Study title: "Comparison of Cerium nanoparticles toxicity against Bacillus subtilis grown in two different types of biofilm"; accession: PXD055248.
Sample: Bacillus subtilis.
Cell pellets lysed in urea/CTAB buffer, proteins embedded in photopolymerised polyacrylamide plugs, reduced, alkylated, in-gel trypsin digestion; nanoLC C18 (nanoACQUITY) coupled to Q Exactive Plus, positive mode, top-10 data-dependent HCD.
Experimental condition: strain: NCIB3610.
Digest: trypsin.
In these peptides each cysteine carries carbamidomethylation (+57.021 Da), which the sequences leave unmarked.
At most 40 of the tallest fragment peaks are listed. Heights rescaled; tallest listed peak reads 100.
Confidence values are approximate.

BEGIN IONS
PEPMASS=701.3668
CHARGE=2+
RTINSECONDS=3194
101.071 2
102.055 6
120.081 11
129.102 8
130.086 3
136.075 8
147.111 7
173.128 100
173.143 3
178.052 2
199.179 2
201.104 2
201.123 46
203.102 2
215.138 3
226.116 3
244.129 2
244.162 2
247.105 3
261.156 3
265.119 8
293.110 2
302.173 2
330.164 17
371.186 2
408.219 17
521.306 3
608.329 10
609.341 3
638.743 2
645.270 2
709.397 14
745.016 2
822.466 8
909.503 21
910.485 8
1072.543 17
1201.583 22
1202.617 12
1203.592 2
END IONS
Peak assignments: Imm-E = 102.055, Imm-F = 120.081, y1-H2O = 129.102, y1-NH3 = 130.086, Imm-Y = 136.075, y1 = 147.111, a2 = 173.128, b2 = 201.123, internal-LT = 215.138, y2-NH3 = 244.129, y2 = 261.156, internal-EY-CO = 265.119, internal-EY = 293.110, a3 = 302.173, b3 = 330.164, y3 = 408.219, y4 = 521.306, y5 = 608.329, y6 = 709.397, y7 = 822.466, y8 = 909.503, y9 = 1072.543, y10 = 1201.583
Leading candidate: SIEYSLTSIFNK
Confidence in the match: 0.99
Molecular formula: C64H100N14O21
Precursor error: +0.2 ppm
Share of listed intensity explained: 86%
Bond coverage: 10 of 11
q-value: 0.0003
Source protein: Transcriptional regulatory protein ComA (comA, P14204)
Protein positions: 184-195
Species: Bacillus subtilis
Observed mass: 1400.719 Da
Residues whose order the peaks leave open: S1-I2